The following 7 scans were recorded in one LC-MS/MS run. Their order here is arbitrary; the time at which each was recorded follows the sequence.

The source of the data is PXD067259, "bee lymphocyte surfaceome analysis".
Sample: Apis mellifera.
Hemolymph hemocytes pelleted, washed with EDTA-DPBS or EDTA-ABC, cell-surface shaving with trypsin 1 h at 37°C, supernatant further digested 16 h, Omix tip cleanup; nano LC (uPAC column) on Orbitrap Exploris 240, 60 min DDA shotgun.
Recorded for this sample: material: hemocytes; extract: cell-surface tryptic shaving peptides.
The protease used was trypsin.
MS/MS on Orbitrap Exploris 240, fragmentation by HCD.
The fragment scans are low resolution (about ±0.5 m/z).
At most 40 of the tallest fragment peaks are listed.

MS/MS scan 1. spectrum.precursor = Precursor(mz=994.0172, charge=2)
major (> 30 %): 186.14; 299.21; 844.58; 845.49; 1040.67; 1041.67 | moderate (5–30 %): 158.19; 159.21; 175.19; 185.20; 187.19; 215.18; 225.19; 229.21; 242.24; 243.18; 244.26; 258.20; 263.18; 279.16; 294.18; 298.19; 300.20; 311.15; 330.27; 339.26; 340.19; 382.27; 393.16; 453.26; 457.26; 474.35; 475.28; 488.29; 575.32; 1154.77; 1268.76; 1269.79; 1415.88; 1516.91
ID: NALTATFNNPVPATTPTTR
Match probability: 99%
What each peak is: 158.19 -> a2 or y1-17 | 175.19 -> y1 | 186.14 -> b2 | 258.20 -> y2-18 | 299.21 -> b3 | 382.27 -> b4-18 | 453.26 -> b5-18 | 457.26 -> y4-17 | 474.35 -> y4 | 575.32 -> y5 | 844.58 -> y8 | 845.49 -> y8 13C | 1040.67 -> y10 | 1041.67 -> y10 13C | 1154.77 -> y11 | 1268.76 -> y12 | 1269.79 -> y12 13C | 1415.88 -> y13 | 1516.91 -> y14
RT (min): 33.1

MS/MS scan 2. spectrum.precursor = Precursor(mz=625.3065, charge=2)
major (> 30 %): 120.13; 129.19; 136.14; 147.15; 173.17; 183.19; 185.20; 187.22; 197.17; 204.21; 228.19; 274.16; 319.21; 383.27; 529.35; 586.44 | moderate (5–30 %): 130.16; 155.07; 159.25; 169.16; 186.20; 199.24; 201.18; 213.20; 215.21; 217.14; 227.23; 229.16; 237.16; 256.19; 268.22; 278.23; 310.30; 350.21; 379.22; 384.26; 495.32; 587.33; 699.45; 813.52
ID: DGTYNIGPLDGK
Match probability: 99%
What each peak is: 129.19 -> y1-18 | 136.14 -> immonium Y | 147.15 -> y1 | 155.07 -> b2-18 | 173.17 -> b2 | 204.21 -> y2 | 256.19 -> b3-18 | 274.16 -> b3 | 319.21 -> y3 | 350.21 -> y7^2 | 529.35 -> y5 | 586.44 -> y6 | 587.33 -> y6 13C | 699.45 -> y7 | 813.52 -> y8
RT (min): 23.1

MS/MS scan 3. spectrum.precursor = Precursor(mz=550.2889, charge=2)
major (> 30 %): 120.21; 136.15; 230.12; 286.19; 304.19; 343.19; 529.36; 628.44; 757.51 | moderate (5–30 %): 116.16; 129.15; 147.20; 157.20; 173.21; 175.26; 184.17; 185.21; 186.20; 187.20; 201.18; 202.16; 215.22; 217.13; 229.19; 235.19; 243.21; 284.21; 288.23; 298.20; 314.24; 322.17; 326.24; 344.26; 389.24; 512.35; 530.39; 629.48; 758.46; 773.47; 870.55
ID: NDIEVPASVR
Match probability: 99%
What each peak is: 157.20 -> y1-18 | 175.26 -> y1 | 202.16 -> a2 | 230.12 -> b2 | 326.24 -> b3-17 | 343.19 -> b3 | 512.35 -> y5-17 | 529.36 -> y5 | 530.39 -> y5 13C | 628.44 -> y6 | 629.48 -> y6 13C | 757.51 -> y7 | 758.46 -> y7 13C | 870.55 -> y8
RT (min): 18.0

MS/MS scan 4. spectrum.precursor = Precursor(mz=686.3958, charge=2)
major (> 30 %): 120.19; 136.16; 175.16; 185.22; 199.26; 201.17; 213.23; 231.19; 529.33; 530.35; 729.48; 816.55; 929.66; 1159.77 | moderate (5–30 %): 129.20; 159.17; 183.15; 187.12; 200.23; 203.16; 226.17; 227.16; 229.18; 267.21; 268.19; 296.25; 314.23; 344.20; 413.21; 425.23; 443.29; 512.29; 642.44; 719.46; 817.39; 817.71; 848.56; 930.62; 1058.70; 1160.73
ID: LVTEISSIPGISR
Match probability: 99%
What each peak is: 175.16 -> y1 | 185.22 -> a2 | 213.23 -> b2 | 296.25 -> b3-18 | 314.23 -> b3 | 425.23 -> b4-18 | 443.29 -> b4 | 512.29 -> y5-17 | 529.33 -> y5 | 530.35 -> y5 13C | 642.44 -> y6 | 729.48 -> y7 | 816.55 -> y8 | 817.39 -> y8 13C | 929.66 -> y9 | 930.62 -> y9 13C | 1058.70 -> y10 | 1159.77 -> y11 | 1160.73 -> y11 13C
RT (min): 36.2

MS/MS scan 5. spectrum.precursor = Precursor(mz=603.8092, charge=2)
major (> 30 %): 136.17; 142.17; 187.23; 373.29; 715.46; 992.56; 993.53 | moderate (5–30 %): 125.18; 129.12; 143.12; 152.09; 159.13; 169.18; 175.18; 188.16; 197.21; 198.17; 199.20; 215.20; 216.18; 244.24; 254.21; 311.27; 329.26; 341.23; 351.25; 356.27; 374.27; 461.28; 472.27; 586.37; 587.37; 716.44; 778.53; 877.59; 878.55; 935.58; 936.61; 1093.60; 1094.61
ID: LTGGYENVPTR
Match probability: 99%
What each peak is: 136.17 -> immonium Y | 175.18 -> y1 | 187.23 -> a2 | 197.21 -> b2-18 | 198.17 -> b2-17 | 215.20 -> b2 | 244.24 -> a3 | 254.21 -> b3-18 | 311.27 -> b4-18 | 329.26 -> b4 | 356.27 -> y3-17 | 373.29 -> y3 | 374.27 -> y3 13C | 472.27 -> y4 | 586.37 -> y5 | 587.37 -> y5 13C | 715.46 -> y6 | 716.44 -> y6 13C | 878.55 -> y7 | 935.58 -> y8 | 936.61 -> y8 13C | 992.56 -> y9 | 993.53 -> y9 13C | 1093.60 -> y10 | 1094.61 -> y10 13C
RT (min): 12.6

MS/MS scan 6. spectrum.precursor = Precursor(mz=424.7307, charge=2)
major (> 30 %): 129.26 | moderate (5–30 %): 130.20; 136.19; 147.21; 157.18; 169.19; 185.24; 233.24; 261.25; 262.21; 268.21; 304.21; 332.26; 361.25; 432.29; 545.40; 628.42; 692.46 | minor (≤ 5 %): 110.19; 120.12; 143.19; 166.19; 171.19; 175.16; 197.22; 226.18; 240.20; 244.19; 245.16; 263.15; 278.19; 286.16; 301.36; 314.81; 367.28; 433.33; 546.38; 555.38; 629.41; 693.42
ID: GVM(ox)LAVDK
Match probability: 99%
What each peak is: 129.26 -> a2 | 147.21 -> y1 | 157.18 -> b2 | 244.19 -> y2-18 | 262.21 -> y2 | 286.16 -> b3-18 | 304.21 -> b3 | 361.25 -> y3 | 432.29 -> y4 | 433.33 -> y4 13C | 545.40 -> y5 | 546.38 -> y5 13C | 692.46 -> y6 | 693.42 -> y6 13C
RT (min): 12.6

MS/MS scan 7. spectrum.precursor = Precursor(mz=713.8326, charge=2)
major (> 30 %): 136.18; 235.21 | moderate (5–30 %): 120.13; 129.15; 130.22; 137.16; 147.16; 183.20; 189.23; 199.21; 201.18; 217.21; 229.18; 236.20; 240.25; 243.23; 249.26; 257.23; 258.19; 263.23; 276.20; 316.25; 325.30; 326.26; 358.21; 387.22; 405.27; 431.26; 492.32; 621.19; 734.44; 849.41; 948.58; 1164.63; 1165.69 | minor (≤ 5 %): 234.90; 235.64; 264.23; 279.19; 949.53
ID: YVSEVDLESEEK
Match probability: 99%
What each peak is: 129.15 -> y1-18 | 147.16 -> y1 | 235.21 -> a2 | 263.23 -> b2 | 276.20 -> y2 | 387.22 -> y3-18 | 405.27 -> y3 | 492.32 -> y4 | 734.44 -> y6 | 849.41 -> y7 | 948.58 -> y8 | 949.53 -> y8 13C | 1164.63 -> y10 | 1165.69 -> y10 13C
RT (min): 17.8